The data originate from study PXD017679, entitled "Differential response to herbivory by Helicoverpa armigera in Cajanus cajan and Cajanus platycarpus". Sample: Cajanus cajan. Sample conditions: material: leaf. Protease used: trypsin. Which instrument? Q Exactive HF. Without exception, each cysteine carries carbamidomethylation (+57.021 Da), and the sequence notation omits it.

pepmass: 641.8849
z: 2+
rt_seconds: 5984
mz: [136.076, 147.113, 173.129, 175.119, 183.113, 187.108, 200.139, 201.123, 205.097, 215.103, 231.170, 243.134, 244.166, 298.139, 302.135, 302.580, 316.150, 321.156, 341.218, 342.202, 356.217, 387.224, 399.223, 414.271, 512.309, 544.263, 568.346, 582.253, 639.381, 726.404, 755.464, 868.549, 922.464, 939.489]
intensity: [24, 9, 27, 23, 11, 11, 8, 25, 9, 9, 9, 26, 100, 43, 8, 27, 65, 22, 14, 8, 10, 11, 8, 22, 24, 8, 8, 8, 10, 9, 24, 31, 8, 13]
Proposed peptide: LSDVLELVGIPK
Confidence: near certain, 99%
Mods: none
Formula: C59H103N13O18
Calculated monoisotopic mass: 1281.7544 Da
Error: +0.7 ppm
Bonds covered: 7 of 11
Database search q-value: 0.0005
Source protein: Sulfite oxidase (KK1_002233, A0A151SMJ6)
Protein's organism: Cajanus cajan
Residues the ladder does not order: L1-S2, E6-V8, G9-I10
Labelled peaks: y1 = 147.113 | y2 = 244.166 | y4 = 414.271 | y7 = 755.464 | y8 = 868.549 | b2 = 201.123 | b3 = 316.150 | b2-18 = 183.113 | b3-18 = 298.139 | a2 = 173.129 | int DV-28 = 187.108 | int DV = 215.103 | int LE = 243.134 | int SDV = 302.135 | int VLE = 342.202 | int LEL = 356.217 | int ELVG = 399.223